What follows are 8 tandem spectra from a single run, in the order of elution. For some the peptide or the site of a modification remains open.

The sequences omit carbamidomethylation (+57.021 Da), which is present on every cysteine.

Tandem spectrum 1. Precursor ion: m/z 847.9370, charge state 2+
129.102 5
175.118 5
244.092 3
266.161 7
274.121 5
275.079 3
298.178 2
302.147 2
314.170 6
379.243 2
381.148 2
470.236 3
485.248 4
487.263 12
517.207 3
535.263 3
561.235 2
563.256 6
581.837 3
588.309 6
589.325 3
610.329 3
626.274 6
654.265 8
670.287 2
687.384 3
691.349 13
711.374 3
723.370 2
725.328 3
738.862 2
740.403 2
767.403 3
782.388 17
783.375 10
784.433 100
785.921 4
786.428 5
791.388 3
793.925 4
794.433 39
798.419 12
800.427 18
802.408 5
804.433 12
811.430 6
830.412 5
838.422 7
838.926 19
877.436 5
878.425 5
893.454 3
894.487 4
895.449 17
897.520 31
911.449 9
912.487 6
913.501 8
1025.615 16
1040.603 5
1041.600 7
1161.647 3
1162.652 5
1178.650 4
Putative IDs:
  LCNEHKIP[Oxidation]VTPSGAR (confidence 70%)
  anything else (confidence 30%)
Matched peaks:
129.102 5 n/a
175.118 5 y1
244.092 3 n/a
266.161 7 n/a
274.121 5 b2
275.079 3 n/a
298.178 2 VTP internal
302.147 2 n/a
314.170 6 P[Oxidation]VT internal
379.243 2 HKI internal
381.148 2 NEH internal
470.236 3 y5-NH3
485.248 4 n/a
487.263 12 y5
517.207 3 b4
535.263 3 n/a
561.235 2 n/a
563.256 6 n/a
581.837 3 n/a
588.309 6 y6
589.325 3 n/a
610.329 3 n/a
626.274 6 a5
654.265 8 b5
670.287 2 n/a
687.384 3 y7
691.349 13 n/a
711.374 3 y13++
723.370 2 n/a
725.328 3 n/a
738.862 2 n/a
740.403 2 n/a
767.403 3 n/a
782.388 17 y14-H2O++
783.375 10 n/a
784.433 100 n/a
785.921 4 n/a
786.428 5 n/a
791.388 3 y14++
793.925 4 n/a
794.433 39 n/a
798.419 12 n/a
800.427 18 y8
802.408 5 n/a
804.433 12 n/a
811.430 6 n/a
830.412 5 n/a
838.422 7 n/a
838.926 19 p-H2O++
877.436 5 b7-H2O
878.425 5 b7-NH3
893.454 3 n/a
894.487 4 n/a
895.449 17 b7
897.520 31 n/a
911.449 9 n/a
912.487 6 n/a
913.501 8 y9
1025.615 16 n/a
1040.603 5 n/a
1041.600 7 y10
1161.647 3 y11-NH3
1162.652 5 n/a
1178.650 4 y11

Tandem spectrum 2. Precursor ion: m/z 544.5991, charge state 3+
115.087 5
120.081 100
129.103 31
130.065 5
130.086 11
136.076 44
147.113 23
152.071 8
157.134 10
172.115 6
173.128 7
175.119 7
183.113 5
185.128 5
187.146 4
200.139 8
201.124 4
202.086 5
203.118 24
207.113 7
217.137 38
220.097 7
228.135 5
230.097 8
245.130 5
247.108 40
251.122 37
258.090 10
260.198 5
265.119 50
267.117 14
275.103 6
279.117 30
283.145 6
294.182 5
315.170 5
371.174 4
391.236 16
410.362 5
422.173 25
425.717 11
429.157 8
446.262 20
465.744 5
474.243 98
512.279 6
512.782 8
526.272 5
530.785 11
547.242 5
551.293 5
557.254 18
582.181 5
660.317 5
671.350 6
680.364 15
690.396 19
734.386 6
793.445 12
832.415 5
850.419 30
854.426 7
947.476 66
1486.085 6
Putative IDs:
  EYFMIPCGNKPFK via the M+1 peak (confidence 99%)
Modified residues: only the fixed ones
Organism: Anaerostipes caccae
Matched peaks:
115.087 5 n/a
120.081 100 F immonium
129.103 31 y1-H2O
130.065 5 n/a
130.086 11 y1-NH3
136.076 44 Y immonium
147.113 23 y1
152.071 8 n/a
157.134 10 n/a
172.115 6 n/a
173.128 7 n/a
175.119 7 n/a
183.113 5 n/a
185.128 5 n/a
187.146 4 n/a
200.139 8 n/a
201.124 4 n/a
202.086 5 n/a
203.118 24 n/a
207.113 7 n/a
217.137 38 n/a
220.097 7 n/a
228.135 5 n/a
230.097 8 PC-CO internal
245.130 5 PF internal
247.108 40 n/a
251.122 37 FM-CO internal
258.090 10 PC internal
260.198 5 n/a
265.119 50 a2
267.117 14 n/a
275.103 6 b2-H2O
279.117 30 FM internal
283.145 6 n/a
294.182 5 y2
315.170 5 n/a
371.174 4 IPC internal
391.236 16 y3
410.362 5 n/a
422.173 25 b3-H2O
425.717 11 y7++
429.157 8 PCGN internal
446.262 20 n/a
465.744 5 n/a
474.243 98 y8++
512.279 6 n/a
512.782 8 n/a
526.272 5 n/a
530.785 11 y9++
547.242 5 n/a
551.293 5 n/a
557.254 18 PCGNK internal
582.181 5 n/a
660.317 5 n/a
671.350 6 n/a
680.364 15 n/a
690.396 19 y6
734.386 6 n/a
793.445 12 n/a
832.415 5 n/a
850.419 30 y7
854.426 7 n/a
947.476 66 y8
1486.085 6 n/a

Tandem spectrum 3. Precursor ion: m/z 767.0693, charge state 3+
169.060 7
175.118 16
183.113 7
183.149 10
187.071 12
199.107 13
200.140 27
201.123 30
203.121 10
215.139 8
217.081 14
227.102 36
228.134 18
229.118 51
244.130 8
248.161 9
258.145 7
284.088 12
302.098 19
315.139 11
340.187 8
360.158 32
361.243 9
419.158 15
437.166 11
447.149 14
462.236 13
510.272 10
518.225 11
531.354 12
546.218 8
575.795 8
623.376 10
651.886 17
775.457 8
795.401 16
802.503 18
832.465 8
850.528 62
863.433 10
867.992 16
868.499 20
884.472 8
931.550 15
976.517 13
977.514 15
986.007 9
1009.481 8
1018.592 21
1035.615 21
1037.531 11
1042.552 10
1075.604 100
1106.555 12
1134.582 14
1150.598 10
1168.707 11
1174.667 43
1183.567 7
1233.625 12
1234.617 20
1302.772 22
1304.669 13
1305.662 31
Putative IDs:
  EGDYVADFVGPLGQPSILHKR via the M+1 peak (confidence 90%)
Modified residues: none
Organism: Anaerostipes caccae
Matched peaks:
169.060 7 b2-H2O
175.118 16 y1
183.113 7 n/a
183.149 10 n/a
187.071 12 b2
199.107 13 n/a
200.140 27 n/a
201.123 30 n/a
203.121 10 n/a
215.139 8 n/a
217.081 14 n/a
227.102 36 n/a
228.134 18 n/a
229.118 51 n/a
244.130 8 n/a
248.161 9 n/a
258.145 7 n/a
284.088 12 b3-H2O
302.098 19 b3
315.139 11 n/a
340.187 8 n/a
360.158 32 n/a
361.243 9 n/a
419.158 15 n/a
437.166 11 n/a
447.149 14 b4-H2O
462.236 13 n/a
510.272 10 n/a
518.225 11 n/a
531.354 12 n/a
546.218 8 b5-H2O
575.795 8 n/a
623.376 10 y11++
651.886 17 y12++
775.457 8 n/a
795.401 16 n/a
802.503 18 n/a
832.465 8 y15++
850.528 62 y7
863.433 10 n/a
867.992 16 y16++
868.499 20 y16++ isotope
884.472 8 n/a
931.550 15 n/a
976.517 13 n/a
977.514 15 n/a
986.007 9 n/a
1009.481 8 n/a
1018.592 21 y9-NH3
1035.615 21 y9
1037.531 11 n/a
1042.552 10 n/a
1075.604 100 n/a
1106.555 12 n/a
1134.582 14 n/a
1150.598 10 n/a
1168.707 11 n/a
1174.667 43 n/a
1183.567 7 n/a
1233.625 12 n/a
1234.617 20 n/a
1302.772 22 y12
1304.669 13 n/a
1305.662 31 n/a

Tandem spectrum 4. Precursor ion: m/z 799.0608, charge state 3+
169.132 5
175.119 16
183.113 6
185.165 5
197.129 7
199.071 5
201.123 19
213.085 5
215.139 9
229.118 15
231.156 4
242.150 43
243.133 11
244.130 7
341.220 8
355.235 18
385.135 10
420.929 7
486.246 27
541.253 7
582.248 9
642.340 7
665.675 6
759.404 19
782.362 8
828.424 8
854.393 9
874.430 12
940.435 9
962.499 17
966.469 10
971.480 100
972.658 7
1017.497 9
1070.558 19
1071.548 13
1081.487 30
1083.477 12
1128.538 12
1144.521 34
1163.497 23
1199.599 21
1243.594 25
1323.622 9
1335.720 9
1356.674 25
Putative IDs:
  DM[Oxidation]KIDYALDIEVPDENIIDR via the M+2 peak (confidence 90%)
Modified residues: oxidation on M2
Organism: Anaerostipes caccae
Matched peaks:
169.132 5 n/a
175.119 16 y1
183.113 6 n/a
185.165 5 n/a
197.129 7 n/a
199.071 5 b2-CH4SO
201.123 19 n/a
213.085 5 n/a
215.139 9 n/a
229.118 15 n/a
231.156 4 n/a
242.150 43 n/a
243.133 11 n/a
244.130 7 n/a
341.220 8 NII internal
355.235 18 n/a
385.135 10 n/a
420.929 7 n/a
486.246 27 y8++
541.253 7 b9++
582.248 9 n/a
642.340 7 n/a
665.675 6 n/a
759.404 19 y6
782.362 8 n/a
828.424 8 n/a
854.393 9 n/a
874.430 12 y7
940.435 9 n/a
962.499 17 n/a
966.469 10 b8
971.480 100 y8
972.658 7 n/a
1017.497 9 b9-CH4SO
1070.558 19 y9
1071.548 13 n/a
1081.487 30 b9
1083.477 12 n/a
1128.538 12 n/a
1144.521 34 n/a
1163.497 23 n/a
1199.599 21 y10
1243.594 25 n/a
1323.622 9 b11
1335.720 9 n/a
1356.674 25 n/a

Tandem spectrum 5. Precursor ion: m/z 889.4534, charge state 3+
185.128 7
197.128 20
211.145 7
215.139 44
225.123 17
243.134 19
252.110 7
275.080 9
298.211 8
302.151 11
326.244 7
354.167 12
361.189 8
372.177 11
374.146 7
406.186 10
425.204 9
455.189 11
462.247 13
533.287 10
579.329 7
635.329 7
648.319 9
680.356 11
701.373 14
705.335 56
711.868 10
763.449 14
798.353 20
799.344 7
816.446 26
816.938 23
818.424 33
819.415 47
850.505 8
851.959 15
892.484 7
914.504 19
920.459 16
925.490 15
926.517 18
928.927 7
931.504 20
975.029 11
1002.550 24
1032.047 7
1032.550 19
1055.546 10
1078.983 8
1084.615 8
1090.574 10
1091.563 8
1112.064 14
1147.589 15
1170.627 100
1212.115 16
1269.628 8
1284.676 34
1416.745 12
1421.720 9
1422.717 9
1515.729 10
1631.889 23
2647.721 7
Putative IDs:
  EIEACNVFAPLHNPAALIGIEACR via the M+1 peak (confidence 99%)
Modified residues: only the fixed ones
Organism: Anaerostipes caccae
Matched peaks:
185.128 7 AL internal
197.128 20 n/a
211.145 7 PL internal
215.139 44 a2
225.123 17 b2-H2O
243.134 19 b2
252.110 7 HN internal
275.080 9 CN internal
298.211 8 ALI internal
302.151 11 n/a
326.244 7 n/a
354.167 12 b3-H2O
361.189 8 NVF internal
372.177 11 b3
374.146 7 n/a
406.186 10 y3
425.204 9 b4-H2O
455.189 11 n/a
462.247 13 PLHN internal
533.287 10 n/a
579.329 7 n/a
635.329 7 n/a
648.319 9 y5
680.356 11 n/a
701.373 14 n/a
705.335 56 y6
711.868 10 n/a
763.449 14 n/a
798.353 20 b7-H2O
799.344 7 b7-NH3
816.446 26 y15++
816.938 23 n/a
818.424 33 y7
819.415 47 n/a
850.505 8 n/a
851.959 15 y16++
892.484 7 n/a
914.504 19 n/a
920.459 16 n/a
925.490 15 y17++
926.517 18 n/a
928.927 7 n/a
931.504 20 y8
975.029 11 y18++
1002.550 24 y9
1032.047 7 y19++
1032.550 19 y19++ isotope
1055.546 10 n/a
1078.983 8 n/a
1084.615 8 n/a
1090.574 10 n/a
1091.563 8 n/a
1112.064 14 y20++
1147.589 15 y21++
1170.627 100 y11
1212.115 16 y22++
1269.628 8 n/a
1284.676 34 y12
1416.745 12 n/a
1421.720 9 y13
1422.717 9 y13 isotope
1515.729 10 n/a
1631.889 23 y15
2647.721 7 n/a

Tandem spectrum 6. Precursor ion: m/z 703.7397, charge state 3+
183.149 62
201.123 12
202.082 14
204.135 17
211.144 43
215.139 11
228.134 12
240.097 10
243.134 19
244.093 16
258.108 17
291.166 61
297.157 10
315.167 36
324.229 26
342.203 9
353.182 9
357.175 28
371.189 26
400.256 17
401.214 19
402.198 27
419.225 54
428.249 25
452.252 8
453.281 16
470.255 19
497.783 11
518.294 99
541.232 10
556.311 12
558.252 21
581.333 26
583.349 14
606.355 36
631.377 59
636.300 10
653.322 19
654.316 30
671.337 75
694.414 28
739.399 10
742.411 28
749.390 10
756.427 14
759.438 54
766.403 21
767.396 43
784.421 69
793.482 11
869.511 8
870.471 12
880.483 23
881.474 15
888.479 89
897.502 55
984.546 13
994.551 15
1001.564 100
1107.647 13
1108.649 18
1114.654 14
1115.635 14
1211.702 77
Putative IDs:
  ISNIQDILPILEQIVQSGK via the M+1 peak (confidence 99%)
Modified residues: none
Organism: Anaerostipes caccae
Matched peaks:
183.149 62 LP-CO internal
201.123 12 b2
202.082 14 SN internal
204.135 17 y2
211.144 43 LP internal
215.139 11 LE-CO internal
228.134 12 NI internal
240.097 10 EQ-H2O internal
243.134 19 LE internal
244.093 16 QD internal
258.108 17 EQ internal
291.166 61 y3
297.157 10 b3-H2O
315.167 36 b3
324.229 26 ILP internal
342.203 9 DIL internal
353.182 9 n/a
357.175 28 IQD internal
371.189 26 n/a
400.256 17 a4
401.214 19 y4-H2O
402.198 27 y4-NH3
419.225 54 y4
428.249 25 b4
452.252 8 n/a
453.281 16 n/a
470.255 19 n/a
497.783 11 n/a
518.294 99 y5
541.232 10 n/a
556.311 12 b5
558.252 21 n/a
581.333 26 PILEQ internal
583.349 14 n/a
606.355 36 y11++
631.377 59 y6
636.300 10 n/a
653.322 19 b6-H2O
654.316 30 b6-NH3
671.337 75 b6
694.414 28 PILEQI internal
739.399 10 n/a
742.411 28 y7-NH3
749.390 10 n/a
756.427 14 a7
759.438 54 y7
766.403 21 b7-H2O
767.396 43 b7-NH3
784.421 69 b7
793.482 11 n/a
869.511 8 a8
870.471 12 y8-H2O
880.483 23 b8-NH3
881.474 15 n/a
888.479 89 y8
897.502 55 b8
984.546 13 y9-NH3
994.551 15 b9
1001.564 100 y9
1107.647 13 b10
1108.649 18 b10 isotope
1114.654 14 y10
1115.635 14 n/a
1211.702 77 y11

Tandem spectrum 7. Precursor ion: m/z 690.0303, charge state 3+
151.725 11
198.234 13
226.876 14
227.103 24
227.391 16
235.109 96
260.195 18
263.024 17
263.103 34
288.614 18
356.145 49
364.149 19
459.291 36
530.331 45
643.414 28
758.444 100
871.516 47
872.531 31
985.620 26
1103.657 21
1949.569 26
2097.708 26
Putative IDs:
  DFTPEEISYLLDLAAQLK via the M+2 peak (confidence 90%)
Modified residues: none
Organism: Anaerostipes caccae
Matched peaks:
151.725 11 n/a
198.234 13 n/a
226.876 14 n/a
227.103 24 PE internal
227.391 16 n/a
235.109 96 a2
260.195 18 y2
263.024 17 n/a
263.103 34 b2
288.614 18 n/a
356.145 49 PEE internal
364.149 19 b3
459.291 36 y4
530.331 45 y5
643.414 28 y6
758.444 100 y7
871.516 47 y8
872.531 31 n/a
985.620 26 n/a
1103.657 21 n/a
1949.569 26 n/a
2097.708 26 n/a

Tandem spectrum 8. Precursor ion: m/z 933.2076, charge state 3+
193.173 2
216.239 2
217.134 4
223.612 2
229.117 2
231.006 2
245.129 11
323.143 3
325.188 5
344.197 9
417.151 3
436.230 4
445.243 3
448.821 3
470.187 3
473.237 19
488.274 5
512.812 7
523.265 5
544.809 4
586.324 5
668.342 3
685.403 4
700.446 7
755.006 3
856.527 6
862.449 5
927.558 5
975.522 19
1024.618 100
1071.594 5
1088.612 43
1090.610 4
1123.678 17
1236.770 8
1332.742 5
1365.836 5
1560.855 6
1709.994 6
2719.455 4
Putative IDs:
  ANHISPELLLPFVEIVPAGVVEIALR via the M+1 peak (confidence 99%)
Modified residues: none
Organism: Anaerostipes caccae
Matched peaks:
193.173 2 n/a
216.239 2 n/a
217.134 4 PF-CO internal
223.612 2 n/a
229.117 2 VE internal
231.006 2 n/a
245.129 11 PF internal
323.143 3 b3
325.188 5 VPAG internal
344.197 9 PFV internal
417.151 3 n/a
436.230 4 b4
445.243 3 n/a
448.821 3 n/a
470.187 3 n/a
473.237 19 PFVE internal
488.274 5 b9++
512.812 7 y10++
523.265 5 b5
544.809 4 b10++
586.324 5 PFVEI internal
668.342 3 n/a
685.403 4 n/a
700.446 7 y6
755.006 3 n/a
856.527 6 y8
862.449 5 b8
927.558 5 y9
975.522 19 b9
1024.618 100 y10
1071.594 5 b10-NH3
1088.612 43 b10
1090.610 4 n/a
1123.678 17 y11
1236.770 8 y12
1332.742 5 b12
1365.836 5 y13
1560.855 6 b14
1709.994 6 n/a
2719.455 4 n/a

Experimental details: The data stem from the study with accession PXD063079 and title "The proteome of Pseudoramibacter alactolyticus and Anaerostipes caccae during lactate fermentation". The study covers Anaerostipes caccae and Pseudoramibacter alactolyticus. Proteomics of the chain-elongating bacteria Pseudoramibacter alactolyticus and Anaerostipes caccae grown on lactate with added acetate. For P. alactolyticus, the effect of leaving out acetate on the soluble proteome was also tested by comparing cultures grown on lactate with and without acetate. Sample details: material: cells; time: mid-exponential phase. The digest was prepared with trypsin. Instrument used: Q Exactive. Fragmentation used: HCD.